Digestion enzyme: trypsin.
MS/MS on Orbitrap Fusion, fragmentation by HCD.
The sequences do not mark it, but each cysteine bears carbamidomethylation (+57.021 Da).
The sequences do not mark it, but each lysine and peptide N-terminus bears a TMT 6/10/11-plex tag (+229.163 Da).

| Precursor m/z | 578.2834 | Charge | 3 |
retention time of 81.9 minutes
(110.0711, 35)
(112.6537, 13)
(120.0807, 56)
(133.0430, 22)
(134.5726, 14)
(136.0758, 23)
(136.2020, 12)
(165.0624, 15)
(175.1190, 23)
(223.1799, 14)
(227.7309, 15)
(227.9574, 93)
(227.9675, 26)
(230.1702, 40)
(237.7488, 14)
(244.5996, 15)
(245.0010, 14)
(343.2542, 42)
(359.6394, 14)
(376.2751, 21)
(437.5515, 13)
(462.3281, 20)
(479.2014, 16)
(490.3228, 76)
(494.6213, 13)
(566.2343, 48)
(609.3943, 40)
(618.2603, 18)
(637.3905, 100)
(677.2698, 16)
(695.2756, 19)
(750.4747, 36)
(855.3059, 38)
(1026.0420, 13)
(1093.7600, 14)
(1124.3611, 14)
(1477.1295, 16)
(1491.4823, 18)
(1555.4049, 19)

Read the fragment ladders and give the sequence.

For the precursor at m/z 578.2834 in charge state 3+, the neutral mass is 1731.828 Da.

y ladder (C-terminus first), start = water + proton (19.018):
y1 175.1190: +156.1012 = R
y? 479.2014: +304.0824 = an unread stretch
y? 566.2343: +87.0329 = S
y? 695.2756: +129.0413 = E
y? 855.3059: +160.0303 = C(+57.02)
What is left from the last y ion to MH+: 877.53 = an unread stretch

b ions, from the N-terminus, starting at a proton (1.007):
b1 343.2542: +342.2469 = L/I with the terminal +229.16
b2 490.3228: +147.0686 = F
b3 637.3905: +147.0677 = F
b4 750.4747: +113.0842 = L/I

Across the two ladders, b 750.4747 to the complement of y 855.3059: 128.06 = Q

So far the sequence reads LFFLQCES<304.0824>R, with masses in place of the unread parts. Read L as L or I.

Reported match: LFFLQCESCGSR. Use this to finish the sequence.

Gap 304.0824 -> C(+57.02)GS (304.084)
The peptide's calculated mass is 1731.828 Da.

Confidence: 99%
Identified fragments: 120.0807: immonium F | 133.0430: immonium C(cam) | 175.1190: y1 | 230.1702: intact tag | 343.2542: b1 | 462.3281: a2 | 479.2014: y4 | 490.3228: b2 | 566.2343: y5 | 609.3943: a3 | 637.3905: b3 | 677.2698: y6-H2O | 695.2756: y6 | 750.4747: b4 | 855.3059: y7